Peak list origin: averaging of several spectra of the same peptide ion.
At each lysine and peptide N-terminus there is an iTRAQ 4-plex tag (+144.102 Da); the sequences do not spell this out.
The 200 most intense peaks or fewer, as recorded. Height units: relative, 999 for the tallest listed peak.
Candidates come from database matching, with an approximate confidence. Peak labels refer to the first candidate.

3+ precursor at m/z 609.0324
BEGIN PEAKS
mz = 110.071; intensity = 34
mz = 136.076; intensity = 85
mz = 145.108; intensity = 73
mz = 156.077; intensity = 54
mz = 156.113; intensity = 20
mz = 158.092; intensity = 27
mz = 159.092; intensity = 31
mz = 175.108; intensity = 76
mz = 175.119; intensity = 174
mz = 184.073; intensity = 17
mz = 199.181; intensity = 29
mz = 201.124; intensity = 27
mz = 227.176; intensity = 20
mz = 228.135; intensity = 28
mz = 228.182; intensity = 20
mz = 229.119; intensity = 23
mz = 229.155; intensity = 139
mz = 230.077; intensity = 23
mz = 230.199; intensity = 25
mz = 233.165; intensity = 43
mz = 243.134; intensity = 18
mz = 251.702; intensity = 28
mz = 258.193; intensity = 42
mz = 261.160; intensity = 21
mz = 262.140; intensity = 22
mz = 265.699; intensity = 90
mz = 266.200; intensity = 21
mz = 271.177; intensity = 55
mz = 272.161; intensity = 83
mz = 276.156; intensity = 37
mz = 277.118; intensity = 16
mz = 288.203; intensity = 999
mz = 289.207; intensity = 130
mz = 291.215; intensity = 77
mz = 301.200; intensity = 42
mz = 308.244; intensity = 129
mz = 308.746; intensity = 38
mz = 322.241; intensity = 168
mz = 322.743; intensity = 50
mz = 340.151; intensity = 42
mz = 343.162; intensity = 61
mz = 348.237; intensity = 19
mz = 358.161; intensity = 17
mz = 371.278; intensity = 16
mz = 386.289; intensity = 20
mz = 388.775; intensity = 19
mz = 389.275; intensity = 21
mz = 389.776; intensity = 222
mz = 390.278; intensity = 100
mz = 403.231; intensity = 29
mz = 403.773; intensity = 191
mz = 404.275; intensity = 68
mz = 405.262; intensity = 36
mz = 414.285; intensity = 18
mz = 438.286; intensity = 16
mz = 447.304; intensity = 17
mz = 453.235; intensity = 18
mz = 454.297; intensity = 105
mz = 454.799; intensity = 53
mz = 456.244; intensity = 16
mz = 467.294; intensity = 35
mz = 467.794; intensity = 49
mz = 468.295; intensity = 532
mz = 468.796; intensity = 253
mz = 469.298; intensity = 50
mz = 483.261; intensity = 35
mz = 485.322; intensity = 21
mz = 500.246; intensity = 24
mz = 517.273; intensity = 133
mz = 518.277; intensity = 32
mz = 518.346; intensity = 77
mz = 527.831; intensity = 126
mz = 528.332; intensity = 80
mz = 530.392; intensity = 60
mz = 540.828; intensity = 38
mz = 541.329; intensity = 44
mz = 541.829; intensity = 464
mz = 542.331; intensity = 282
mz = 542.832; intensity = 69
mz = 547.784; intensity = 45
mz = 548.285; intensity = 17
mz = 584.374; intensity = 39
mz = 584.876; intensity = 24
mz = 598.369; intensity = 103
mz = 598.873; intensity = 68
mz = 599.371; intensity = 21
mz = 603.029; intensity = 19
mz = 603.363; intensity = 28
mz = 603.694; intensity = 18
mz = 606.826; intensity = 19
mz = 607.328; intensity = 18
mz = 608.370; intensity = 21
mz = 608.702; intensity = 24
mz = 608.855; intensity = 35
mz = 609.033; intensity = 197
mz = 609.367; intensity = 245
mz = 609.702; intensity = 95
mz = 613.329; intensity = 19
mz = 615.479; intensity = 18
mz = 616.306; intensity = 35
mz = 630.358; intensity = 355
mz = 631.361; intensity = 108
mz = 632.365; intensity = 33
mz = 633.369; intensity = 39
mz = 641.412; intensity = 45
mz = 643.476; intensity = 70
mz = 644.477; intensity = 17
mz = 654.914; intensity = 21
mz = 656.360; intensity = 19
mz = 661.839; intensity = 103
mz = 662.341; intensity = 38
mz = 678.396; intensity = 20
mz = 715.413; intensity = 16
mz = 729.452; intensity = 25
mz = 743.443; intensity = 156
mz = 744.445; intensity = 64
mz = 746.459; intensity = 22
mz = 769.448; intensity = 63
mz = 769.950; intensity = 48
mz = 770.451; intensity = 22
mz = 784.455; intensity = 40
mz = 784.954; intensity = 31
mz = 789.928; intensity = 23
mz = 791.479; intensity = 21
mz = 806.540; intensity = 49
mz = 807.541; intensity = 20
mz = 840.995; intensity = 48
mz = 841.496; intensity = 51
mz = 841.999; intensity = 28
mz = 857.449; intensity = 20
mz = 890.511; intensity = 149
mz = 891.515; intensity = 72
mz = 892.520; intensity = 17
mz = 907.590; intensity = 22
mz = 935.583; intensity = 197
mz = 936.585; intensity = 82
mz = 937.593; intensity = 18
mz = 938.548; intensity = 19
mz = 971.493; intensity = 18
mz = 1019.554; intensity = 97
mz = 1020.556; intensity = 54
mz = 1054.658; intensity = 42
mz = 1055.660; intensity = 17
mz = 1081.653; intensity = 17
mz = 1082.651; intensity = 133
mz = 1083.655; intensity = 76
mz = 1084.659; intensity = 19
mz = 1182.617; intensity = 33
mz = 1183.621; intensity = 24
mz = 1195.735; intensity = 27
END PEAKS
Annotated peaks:
175.119,y1
288.203,y2
403.231,y3
517.273,y4
630.358,y5
743.443,y6
890.511,y7
1019.554,y8
1182.617,y9
784.455,y11++
258.193,b1
530.392,b2
265.699,b2++
643.476,b3
322.241,b3++
806.540,b4
403.773,b4++
935.583,b5
468.295,b5++
1082.651,b6
541.829,b6++
1195.735,b7
598.369,b7++
654.914,b8++
769.448,b10++
158.092,y1-NH3
271.177,y2-NH3
500.246,y4-NH3
613.329,y5-NH3
230.199,a1
615.479,a3
907.590,a5
1054.658,a6
603.029,p-H2O+++
603.363,p-NH3+++
609.033,p+++
199.181,int IL-CO
201.124,int DI-CO
227.176,int IL
228.135,int LN
229.119,int DI
230.077,int ND
233.165,int FI-CO
261.160,int FI
277.118,int EF
343.162,int LND
386.289,int KL
456.244,int ILND
678.396,int KLYE
136.076,Imm-Y
145.108,tag ion
266.200,b2++ M+1
289.207,y2 M+1
322.743,b3++ M+1
404.275,b4++ M+1
468.796,b5++ M+1
469.298,b5++ M+2
518.277,y4 M+1
542.331,b6++ M+1
542.832,b6++ M+2
598.873,b7++ M+1
599.371,b7++ M+2
603.694,p-NH3+++ M+1
609.367,p+++ M+1
609.702,p+++ M+2
631.361,y5 M+1
632.365,y5 M+2
644.477,b3 M+1
744.445,y6 M+1
769.950,b10++ M+1
770.451,b10++ M+2
784.954,y11++ M+1
807.541,b4 M+1
891.515,y7 M+1
892.520,y7 M+2
936.585,b5 M+1
937.593,b5 M+2
1020.556,y8 M+1
1055.660,a6 M+1
1083.655,b6 M+1
1084.659,b6 M+2
1183.621,y9 M+1
Top candidate: IKLYEFILNDIR
How sure: 99%
Also possible: none close
Modified residues: only the fixed ones | Calculated mass: 1824.0753 Da | Residues the ladder does not order: none

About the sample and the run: The sample material stems from Plasmodium falciparum. Frag. method: HCD.